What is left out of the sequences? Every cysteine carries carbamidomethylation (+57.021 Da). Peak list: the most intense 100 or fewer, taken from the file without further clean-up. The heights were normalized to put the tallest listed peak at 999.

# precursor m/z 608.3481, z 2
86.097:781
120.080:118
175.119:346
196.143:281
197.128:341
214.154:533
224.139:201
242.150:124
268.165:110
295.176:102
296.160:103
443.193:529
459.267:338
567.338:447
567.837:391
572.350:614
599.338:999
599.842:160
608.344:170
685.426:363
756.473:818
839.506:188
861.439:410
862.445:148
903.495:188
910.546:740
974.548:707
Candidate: QLAM(ox)ALLNLGR - secure
PTMs: oxidation on M4
Calculated mass: 1214.6805 Da
Explained intensity: 73%
Species: Amycolatopsis mediterranei
Neutral mass: 1214.682 Da
Order not shown by the fragments: Q1-L2, A3-M4, A5-L6, N8-G10
Labelled peaks:
  86.097 Imm-L/I
  175.119 y1
  214.154 a2
  224.139 b2-H2O
  242.150 b2
  295.176 b3-H2O
  296.160 b3-NH3
  443.193 b4-NH3
  459.267 y4
  572.350 y5
  599.338 parent-H2O^2+
  599.842 parent-H2O^2+ isotope
  608.344 parent^2+
  756.473 y7
  839.506 y8-CH4SO
  910.546 y9-CH4SO
  974.548 y9

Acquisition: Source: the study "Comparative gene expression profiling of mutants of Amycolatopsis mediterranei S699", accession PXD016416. The sample derives from Amycolatopsis mediterranei S699. The sample: material: cells. The proteins had been digested by trypsin. Recorded on Q Exactive.